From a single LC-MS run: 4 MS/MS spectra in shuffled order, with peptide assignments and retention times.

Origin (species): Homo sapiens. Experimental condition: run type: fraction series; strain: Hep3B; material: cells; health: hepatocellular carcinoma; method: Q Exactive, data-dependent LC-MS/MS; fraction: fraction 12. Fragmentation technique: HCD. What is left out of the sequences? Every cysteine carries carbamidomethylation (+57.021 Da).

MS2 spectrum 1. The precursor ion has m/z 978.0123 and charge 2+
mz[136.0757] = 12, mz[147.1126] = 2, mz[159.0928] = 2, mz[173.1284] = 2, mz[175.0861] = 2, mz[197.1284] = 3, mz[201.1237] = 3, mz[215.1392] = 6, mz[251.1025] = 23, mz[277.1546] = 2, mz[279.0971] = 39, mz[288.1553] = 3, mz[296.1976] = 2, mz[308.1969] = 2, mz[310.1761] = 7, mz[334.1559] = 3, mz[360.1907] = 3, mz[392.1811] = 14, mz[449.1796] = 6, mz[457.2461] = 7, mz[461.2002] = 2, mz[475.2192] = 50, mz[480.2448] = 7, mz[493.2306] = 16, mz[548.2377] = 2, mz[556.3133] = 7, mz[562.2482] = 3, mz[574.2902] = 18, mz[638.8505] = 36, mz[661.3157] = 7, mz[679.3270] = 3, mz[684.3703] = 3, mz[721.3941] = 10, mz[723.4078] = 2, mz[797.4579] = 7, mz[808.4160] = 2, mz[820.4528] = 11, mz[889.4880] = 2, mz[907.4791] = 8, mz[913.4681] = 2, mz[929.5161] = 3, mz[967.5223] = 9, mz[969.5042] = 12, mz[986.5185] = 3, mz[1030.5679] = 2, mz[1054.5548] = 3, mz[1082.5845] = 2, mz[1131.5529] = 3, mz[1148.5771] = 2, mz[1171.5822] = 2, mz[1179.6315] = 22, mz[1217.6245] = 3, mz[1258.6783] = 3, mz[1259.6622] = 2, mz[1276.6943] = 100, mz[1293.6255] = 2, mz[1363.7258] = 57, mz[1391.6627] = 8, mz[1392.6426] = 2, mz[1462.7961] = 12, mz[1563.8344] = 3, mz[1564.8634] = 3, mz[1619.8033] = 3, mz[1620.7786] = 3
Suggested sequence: DYLTVSPPIGDLQVFYK
Assignment confidence: very strong
Fragment assignments: 147.1126 (y1), 310.1761 (y2), 457.2461 (y3), 556.3133 (y4), 684.3703 (y5), 797.4579 (y6), 969.5042 (y8), 1082.5845 (y9), 1179.6315 (y10), 1276.6943 (y11), 638.8505 (y11++), 1363.7258 (y12), 1462.7961 (y13), 1563.8344 (y14), 279.0971 (b2), 392.1811 (b3), 493.2306 (b4), 679.3270 (b6), 986.5185 (b9), 1258.6783 (y11-H2O), 1259.6622 (y11-NH3), 475.2192 (b4-H2O), 574.2902 (b5-H2O), 661.3157 (b6-H2O), 251.1025 (a2), 173.1284 (TV-CO internal), 197.1284 (LT-H2O internal), 201.1237 (TV internal), 215.1392 (LT internal), 277.1546 (YL internal), 288.1553 (TVS internal), 308.1969 (PPI internal), 480.2448 (PPIGD internal), 136.0757 (Imm-Y)
RT: 50.2 min

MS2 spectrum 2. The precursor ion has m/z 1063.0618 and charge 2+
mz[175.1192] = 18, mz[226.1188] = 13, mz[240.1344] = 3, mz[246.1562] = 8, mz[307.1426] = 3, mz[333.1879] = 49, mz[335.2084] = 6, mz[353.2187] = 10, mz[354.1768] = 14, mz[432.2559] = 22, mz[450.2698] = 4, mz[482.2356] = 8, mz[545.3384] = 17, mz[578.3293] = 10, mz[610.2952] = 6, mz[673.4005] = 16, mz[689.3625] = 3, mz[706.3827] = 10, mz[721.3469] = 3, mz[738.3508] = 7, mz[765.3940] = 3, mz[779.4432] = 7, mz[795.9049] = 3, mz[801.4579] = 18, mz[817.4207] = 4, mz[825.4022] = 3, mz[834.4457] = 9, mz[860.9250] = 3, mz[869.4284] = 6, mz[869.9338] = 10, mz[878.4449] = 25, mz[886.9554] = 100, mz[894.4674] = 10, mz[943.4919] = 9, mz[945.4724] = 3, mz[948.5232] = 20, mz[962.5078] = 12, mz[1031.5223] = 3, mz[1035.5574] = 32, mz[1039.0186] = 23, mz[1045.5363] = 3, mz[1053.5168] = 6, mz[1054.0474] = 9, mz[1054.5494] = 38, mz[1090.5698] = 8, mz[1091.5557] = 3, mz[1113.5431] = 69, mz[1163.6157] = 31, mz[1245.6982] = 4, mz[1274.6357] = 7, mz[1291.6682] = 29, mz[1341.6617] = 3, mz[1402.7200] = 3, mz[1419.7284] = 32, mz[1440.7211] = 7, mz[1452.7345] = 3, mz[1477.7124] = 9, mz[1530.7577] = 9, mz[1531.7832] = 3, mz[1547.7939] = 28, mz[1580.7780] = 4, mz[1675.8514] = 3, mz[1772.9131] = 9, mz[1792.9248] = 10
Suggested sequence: [-17.0265]-QKLPQQQQQSFQQLVSAR
Assignment confidence: very strong
Fragment assignments: 175.1192 (y1), 246.1562 (y2), 333.1879 (y3), 432.2559 (y4), 545.3384 (y5), 673.4005 (y6), 801.4579 (y7), 948.5232 (y8), 1035.5574 (y9), 1163.6157 (y10), 1291.6682 (y11), 1419.7284 (y12), 1547.7939 (y13), 1675.8514 (y14), 1772.9131 (y15), 886.9554 (y15++), 943.4919 (y16++), 240.1344 (b2), 353.2187 (b3), 450.2698 (b4), 578.3293 (b5), 706.3827 (b6), 834.4457 (b7), 962.5078 (b8), 1090.5698 (b9), 1452.7345 (b12), 1580.7780 (b13), 1792.9248 (b15), 1274.6357 (y11-NH3), 1402.7200 (y12-NH3), 1530.7577 (y13-NH3), 765.3940 (y13-H2O++), 878.4449 (y15-NH3++), 335.2084 (b3-H2O), 689.3625 (b6-NH3), 817.4207 (b7-NH3), 945.4724 (b8-NH3), 1054.0474 (precursor-H2O++), 1054.5494 (precursor-NH3++), 226.1188 (PQ internal), 354.1768 (PQQ internal), 482.2356 (PQQQ internal), 610.2952 (PQQQQ internal), 738.3508 (PQQQQQ internal)
RT: 33.5 min

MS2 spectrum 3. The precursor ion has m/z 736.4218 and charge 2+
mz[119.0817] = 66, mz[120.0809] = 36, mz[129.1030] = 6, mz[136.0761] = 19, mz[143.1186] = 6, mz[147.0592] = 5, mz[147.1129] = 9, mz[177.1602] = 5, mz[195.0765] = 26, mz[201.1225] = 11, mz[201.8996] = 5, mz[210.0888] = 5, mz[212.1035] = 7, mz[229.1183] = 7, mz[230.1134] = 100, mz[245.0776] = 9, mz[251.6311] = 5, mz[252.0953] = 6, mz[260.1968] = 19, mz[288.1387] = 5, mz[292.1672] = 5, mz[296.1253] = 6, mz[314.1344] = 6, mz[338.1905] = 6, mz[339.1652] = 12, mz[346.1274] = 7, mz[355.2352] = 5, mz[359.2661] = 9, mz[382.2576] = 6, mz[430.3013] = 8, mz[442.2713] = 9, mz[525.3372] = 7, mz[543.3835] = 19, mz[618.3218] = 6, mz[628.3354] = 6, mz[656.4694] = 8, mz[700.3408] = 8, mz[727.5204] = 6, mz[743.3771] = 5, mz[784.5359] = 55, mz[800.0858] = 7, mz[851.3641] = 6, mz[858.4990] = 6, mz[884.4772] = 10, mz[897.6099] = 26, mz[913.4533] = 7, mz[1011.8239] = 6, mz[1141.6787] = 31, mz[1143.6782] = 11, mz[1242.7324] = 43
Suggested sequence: TQTDELGALLAVLK
Assignment confidence: very strong
Fragment assignments: 147.1129 (y1), 260.1968 (y2), 359.2661 (y3), 430.3013 (y4), 543.3835 (y5), 656.4694 (y6), 784.5359 (y8), 897.6099 (y9), 1141.6787 (y11), 1242.7324 (y12), 230.1134 (b2), 129.1030 (y1-H2O), 212.1035 (b2-H2O), 314.1344 (b3-NH3), 245.0776 (DE internal), 346.1274 (TDE internal), 355.2352 (LGAL internal)
RT: 53.2 min

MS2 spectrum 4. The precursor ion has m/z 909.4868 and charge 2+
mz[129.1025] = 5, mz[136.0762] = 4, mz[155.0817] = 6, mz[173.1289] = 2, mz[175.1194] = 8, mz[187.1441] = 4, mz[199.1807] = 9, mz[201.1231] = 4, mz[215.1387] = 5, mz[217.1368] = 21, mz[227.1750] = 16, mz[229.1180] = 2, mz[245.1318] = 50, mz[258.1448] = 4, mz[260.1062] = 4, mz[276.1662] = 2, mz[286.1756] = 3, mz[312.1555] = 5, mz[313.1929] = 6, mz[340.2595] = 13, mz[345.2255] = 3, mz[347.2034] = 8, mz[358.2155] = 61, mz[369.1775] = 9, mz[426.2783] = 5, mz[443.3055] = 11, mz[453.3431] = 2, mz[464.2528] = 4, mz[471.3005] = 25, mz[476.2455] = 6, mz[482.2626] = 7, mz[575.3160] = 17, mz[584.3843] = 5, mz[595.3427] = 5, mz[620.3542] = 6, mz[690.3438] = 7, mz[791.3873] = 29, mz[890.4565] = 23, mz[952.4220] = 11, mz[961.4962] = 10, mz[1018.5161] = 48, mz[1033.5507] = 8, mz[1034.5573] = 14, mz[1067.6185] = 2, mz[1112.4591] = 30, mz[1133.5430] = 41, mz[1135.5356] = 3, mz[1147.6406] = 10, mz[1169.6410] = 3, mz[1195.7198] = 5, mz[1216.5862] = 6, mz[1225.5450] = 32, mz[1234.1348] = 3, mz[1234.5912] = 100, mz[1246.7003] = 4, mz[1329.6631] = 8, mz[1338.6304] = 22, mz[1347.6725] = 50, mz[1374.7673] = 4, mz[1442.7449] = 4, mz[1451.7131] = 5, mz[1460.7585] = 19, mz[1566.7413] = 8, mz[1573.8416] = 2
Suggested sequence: MLLLLTDGAVTDVEATR
Assignment confidence: very strong
Fragment assignments: 175.1194 (y1), 276.1662 (y2), 347.2034 (y3), 476.2455 (y4), 575.3160 (y5), 690.3438 (y6), 791.3873 (y7), 890.4565 (y8), 961.4962 (y9), 1018.5161 (y10), 1133.5430 (y11), 1234.5912 (y12), 1347.6725 (y13), 1460.7585 (y14), 1573.8416 (y15), 245.1318 (b2), 358.2155 (b3), 471.3005 (b4), 584.3843 (b5), 1216.5862 (y12-H2O), 1329.6631 (y13-H2O), 1442.7449 (y14-H2O), 217.1368 (a2), 443.3055 (a4), 173.1289 (VT-CO internal), 187.1441 (LT-CO internal), 199.1807 (LL-CO internal), 201.1231 (VT internal), 215.1387 (LT internal), 227.1750 (LL internal), 229.1180 (VE internal), 340.2595 (LLL internal), 453.3431 (LLLL internal)
RT: 44.8 min